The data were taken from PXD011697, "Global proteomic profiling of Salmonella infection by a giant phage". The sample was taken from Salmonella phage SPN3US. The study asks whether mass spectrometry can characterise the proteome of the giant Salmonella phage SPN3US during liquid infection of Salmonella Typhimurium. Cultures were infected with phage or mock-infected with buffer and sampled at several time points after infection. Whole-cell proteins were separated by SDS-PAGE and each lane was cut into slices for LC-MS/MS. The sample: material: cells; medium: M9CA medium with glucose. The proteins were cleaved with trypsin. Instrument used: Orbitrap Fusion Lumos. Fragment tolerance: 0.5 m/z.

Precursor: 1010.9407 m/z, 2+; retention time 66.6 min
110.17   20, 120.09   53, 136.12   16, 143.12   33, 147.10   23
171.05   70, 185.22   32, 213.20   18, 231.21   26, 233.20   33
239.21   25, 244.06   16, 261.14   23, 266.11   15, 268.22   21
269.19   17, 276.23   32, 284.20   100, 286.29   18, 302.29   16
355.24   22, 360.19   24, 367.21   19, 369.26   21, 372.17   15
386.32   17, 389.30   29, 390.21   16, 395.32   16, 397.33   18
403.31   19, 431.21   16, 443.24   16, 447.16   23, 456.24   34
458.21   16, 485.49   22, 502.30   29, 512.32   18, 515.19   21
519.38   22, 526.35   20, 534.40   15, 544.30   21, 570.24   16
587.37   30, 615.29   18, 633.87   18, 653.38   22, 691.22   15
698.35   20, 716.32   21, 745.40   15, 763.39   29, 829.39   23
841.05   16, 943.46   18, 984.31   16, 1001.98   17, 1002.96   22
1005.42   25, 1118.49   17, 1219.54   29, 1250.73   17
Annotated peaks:
y4 456.24
y5 +M 587.37
y6 +E 716.32
y7 +L 829.39
y8 +N 943.46
y10 +M[Oxidation]E 1219.54
b2 +AV 171.05
b3 +L 284.20
b4 +F 431.21
y5-17 570.24
a2 143.12
a4 403.31
precursor-18(2+) 1001.98
immonium H 110.17
immonium F 120.09
Peptide call: AVLFQNEM[Oxidation]ENLEMHNEG (prob. 0.99)
Elemental formula: C84H129N23O31S2; Precursor mass error: +0.1 ppm; Intensity explained: 33%; Bonds covered: 9 of 16; Precursor neutral mass: 2019.867 Da